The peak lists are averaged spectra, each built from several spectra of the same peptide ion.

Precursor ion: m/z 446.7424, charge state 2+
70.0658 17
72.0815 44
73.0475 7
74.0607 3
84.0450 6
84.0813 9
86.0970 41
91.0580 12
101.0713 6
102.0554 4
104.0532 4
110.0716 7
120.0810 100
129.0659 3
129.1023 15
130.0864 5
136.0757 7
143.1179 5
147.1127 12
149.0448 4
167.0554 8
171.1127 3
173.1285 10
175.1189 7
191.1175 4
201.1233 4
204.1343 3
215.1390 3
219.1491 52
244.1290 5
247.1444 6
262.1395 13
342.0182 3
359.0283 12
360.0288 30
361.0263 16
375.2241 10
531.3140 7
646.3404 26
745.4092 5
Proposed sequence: FVN(+0.98)GVLDK
Probability: 99%
Mods: deamidation on N3
Chemical formula: C41H65N9O13
Calculated mass: 891.4702 Da
Intensity explained: 65%
Bond coverage: 6 of 7
Protein's organism: Escherichia coli
Order taken from the database: G4-V5
Explained peaks:
70.0658 17 n/a
72.0815 44 immonium V
73.0475 7 n/a
74.0607 3 n/a
84.0450 6 n/a
84.0813 9 immonium K-NH3
86.0970 41 immonium L/I
91.0580 12 n/a
101.0713 6 n/a
102.0554 4 n/a
104.0532 4 n/a
110.0716 7 n/a
120.0810 100 immonium F
129.0659 3 n/a
129.1023 15 y1-H2O
130.0864 5 y1-NH3
136.0757 7 n/a
143.1179 5 n/a
147.1127 12 y1
149.0448 4 n/a
167.0554 8 n/a
171.1127 3 n/a
173.1285 10 n/a
175.1189 7 n/a
191.1175 4 n/a
201.1233 4 n/a
204.1343 3 n/a
215.1390 3 n/a
219.1491 52 a2
244.1290 5 y2-H2O
247.1444 6 b2
262.1395 13 y2
342.0182 3 n/a
359.0283 12 n/a
360.0288 30 n/a
361.0263 16 n/a
375.2241 10 y3
531.3140 7 y5
646.3404 26 y6
745.4092 5 y7

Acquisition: Material from Escherichia coli was analysed. The experiment used HCD for fragmentation.